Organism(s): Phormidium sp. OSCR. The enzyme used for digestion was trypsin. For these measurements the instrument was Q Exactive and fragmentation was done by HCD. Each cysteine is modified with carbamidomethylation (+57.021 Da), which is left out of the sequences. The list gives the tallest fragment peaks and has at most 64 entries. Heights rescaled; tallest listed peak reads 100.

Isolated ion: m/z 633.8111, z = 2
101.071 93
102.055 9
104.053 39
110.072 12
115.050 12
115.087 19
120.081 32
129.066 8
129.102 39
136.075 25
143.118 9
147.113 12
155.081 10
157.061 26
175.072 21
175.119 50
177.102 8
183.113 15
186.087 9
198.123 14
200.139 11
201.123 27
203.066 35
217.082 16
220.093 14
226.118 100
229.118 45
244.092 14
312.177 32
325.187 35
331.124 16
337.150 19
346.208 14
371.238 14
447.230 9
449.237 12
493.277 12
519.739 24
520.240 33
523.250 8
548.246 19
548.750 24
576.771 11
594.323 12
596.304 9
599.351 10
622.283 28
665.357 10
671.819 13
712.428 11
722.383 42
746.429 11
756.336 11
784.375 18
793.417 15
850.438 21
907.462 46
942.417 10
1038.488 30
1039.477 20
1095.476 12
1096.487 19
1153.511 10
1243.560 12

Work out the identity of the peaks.
m/z 147.113: y1 +K
m/z 346.208: y4 +GAA
m/z 493.277: y5 +F
m/z 594.323: y6 +T
m/z 665.357: y7 +A
m/z 722.383: y8 +G
m/z 793.417: y9 +A
m/z 850.438: y10 +G
m/z 907.462: y11 +G
m/z 1038.488: y12 +M
m/z 229.118: b2 +ID
m/z 129.102: y1-H2O
m/z 200.139: y2-H2O
m/z 756.336: b9-H2O
m/z 201.123: a2
m/z 186.087: int GGA
m/z 104.053: M immonium
m/z 120.081: F immonium

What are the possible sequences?
IDMGGAGATFGAAK, high, 99%

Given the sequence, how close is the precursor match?
The calculated value is m/z 633.8110, and the resulting error is +0.2 ppm.

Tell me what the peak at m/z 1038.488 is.
What appears at m/z 1038.488 is y12, namely the last 12 residues (MGGAGATFGAAK), charge 1+.